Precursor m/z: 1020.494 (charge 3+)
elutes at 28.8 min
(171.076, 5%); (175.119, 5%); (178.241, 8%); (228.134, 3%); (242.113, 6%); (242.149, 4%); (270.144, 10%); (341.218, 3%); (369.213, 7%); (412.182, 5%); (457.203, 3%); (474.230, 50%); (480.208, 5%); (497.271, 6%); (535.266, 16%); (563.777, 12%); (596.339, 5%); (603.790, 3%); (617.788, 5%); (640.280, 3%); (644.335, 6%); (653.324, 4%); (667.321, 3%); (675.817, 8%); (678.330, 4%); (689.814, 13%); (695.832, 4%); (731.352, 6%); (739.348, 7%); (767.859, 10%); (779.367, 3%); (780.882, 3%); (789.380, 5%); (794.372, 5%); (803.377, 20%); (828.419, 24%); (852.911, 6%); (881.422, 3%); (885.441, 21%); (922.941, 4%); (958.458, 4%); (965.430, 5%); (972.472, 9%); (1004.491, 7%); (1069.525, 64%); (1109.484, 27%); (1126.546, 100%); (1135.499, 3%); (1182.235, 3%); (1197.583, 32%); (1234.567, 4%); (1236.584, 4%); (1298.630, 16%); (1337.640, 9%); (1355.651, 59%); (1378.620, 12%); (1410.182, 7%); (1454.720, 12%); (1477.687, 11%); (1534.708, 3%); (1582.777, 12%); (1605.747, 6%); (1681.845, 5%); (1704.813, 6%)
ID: not identified
Neutral mass: 3058.460 Da

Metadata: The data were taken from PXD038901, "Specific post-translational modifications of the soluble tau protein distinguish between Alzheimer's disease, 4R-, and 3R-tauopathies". The biological material was derived from Homo sapiens. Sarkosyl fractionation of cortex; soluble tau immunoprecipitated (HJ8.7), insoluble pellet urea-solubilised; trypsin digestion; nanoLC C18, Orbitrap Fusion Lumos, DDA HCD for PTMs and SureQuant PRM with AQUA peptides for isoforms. The sample: material: post mortem brain cortex. Proteins were proteolysed with trypsin. The mass spectrometer used was Orbitrap Fusion Lumos, with HCD as the fragmentation method.